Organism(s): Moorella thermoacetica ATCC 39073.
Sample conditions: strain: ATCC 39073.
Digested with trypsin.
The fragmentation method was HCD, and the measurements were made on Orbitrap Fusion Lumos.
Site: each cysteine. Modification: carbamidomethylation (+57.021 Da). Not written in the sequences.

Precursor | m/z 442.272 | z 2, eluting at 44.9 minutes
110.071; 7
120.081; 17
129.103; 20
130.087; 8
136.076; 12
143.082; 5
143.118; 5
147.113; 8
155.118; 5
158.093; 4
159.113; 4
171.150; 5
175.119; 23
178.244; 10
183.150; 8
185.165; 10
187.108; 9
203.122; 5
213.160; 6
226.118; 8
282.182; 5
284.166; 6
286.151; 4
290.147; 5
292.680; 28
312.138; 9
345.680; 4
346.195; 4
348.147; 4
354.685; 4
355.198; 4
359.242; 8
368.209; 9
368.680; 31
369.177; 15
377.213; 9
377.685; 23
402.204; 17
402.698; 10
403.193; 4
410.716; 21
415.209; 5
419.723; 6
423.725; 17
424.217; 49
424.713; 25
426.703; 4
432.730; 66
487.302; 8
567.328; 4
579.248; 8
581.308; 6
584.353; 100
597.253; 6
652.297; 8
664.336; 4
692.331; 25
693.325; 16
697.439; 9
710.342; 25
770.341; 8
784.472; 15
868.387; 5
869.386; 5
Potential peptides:
* VSIPQIAR 99%
Calculated monoisotopic mass: 882.5287 Da; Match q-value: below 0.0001; From protein: Copper-exporting P-type ATPase (Moth_1994, Q2RGZ9); Position in protein: 59-66; Species: Moorella thermoacetica; Observed mass: 882.529 Da
Fragment matches: 158.093 is y1-NH3 | 159.113 is a2 | 175.119 is y1 | 187.108 is b2 | 282.182 is b3-H2O | 284.166 is y5-NH3²⁺ | 292.680 is y5²⁺ | 359.242 is y3 | 487.302 is y4 | 567.328 is y5-NH3 | 584.353 is y5 | 697.439 is y6 | 784.472 is y7